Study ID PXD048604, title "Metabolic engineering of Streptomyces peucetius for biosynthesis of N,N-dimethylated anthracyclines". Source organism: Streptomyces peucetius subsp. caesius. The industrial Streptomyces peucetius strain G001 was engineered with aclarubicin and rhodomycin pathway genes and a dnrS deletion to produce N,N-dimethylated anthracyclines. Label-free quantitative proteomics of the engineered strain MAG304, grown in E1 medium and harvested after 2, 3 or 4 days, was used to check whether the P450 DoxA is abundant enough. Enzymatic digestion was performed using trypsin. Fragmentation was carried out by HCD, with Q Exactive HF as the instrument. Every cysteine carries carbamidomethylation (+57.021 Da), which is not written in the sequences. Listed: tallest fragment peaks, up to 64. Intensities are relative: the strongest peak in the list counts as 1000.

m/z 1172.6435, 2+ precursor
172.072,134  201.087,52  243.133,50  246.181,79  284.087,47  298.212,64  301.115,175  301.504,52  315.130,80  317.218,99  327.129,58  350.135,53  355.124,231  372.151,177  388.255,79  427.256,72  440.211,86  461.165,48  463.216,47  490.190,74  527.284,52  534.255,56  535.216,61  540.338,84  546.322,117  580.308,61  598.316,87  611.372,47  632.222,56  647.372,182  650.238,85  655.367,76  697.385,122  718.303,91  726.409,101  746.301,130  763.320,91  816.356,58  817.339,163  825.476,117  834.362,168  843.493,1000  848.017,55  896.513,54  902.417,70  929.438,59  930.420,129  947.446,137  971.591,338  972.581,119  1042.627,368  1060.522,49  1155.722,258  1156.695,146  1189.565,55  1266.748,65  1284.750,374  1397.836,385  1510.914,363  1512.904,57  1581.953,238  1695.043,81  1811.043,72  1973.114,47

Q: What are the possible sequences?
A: {"GNEAYDLALLELAKPVTGTAAVK": "99%"}

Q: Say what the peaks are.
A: 246.181: y2+, 317.218: y3+, 388.255: y4+, 546.322: y6+, 647.372: y7+, 843.493: y9+, 971.591: y10+, 1042.627: y11+, 1155.722: y12+, 1284.750: y13+, 1397.836: y14+, 1510.914: y15+, 1581.953: y16+, 1695.043: y17+, 848.017: y17++, 1973.114: y19+, 172.072: b2+, 301.115: b3+, 372.151: b4+, 535.216: b5+, 650.238: b6+, 763.320: b7+, 834.362: b8+, 947.446: b9+, 1060.522: b10+, 1189.565: b11+, 825.476: y9-H2O+, 1266.748: y13-H2O+, 284.087: b3-NH3+, 355.124: b4-NH3+, 632.222: b6-H2O+, 746.301: b7-NH3+, 816.356: b8-H2O+, 817.339: b8-NH3+, 929.438: b9-H2O+, 930.420: b9-NH3+, 201.087: internal-EA, 243.133: internal-LE, 298.212: internal-LAL, 315.130: internal-NEA, 350.135: internal-AYD, 427.256: internal-ALLE, 463.216: internal-AYDL, 527.284: internal-PVTGTA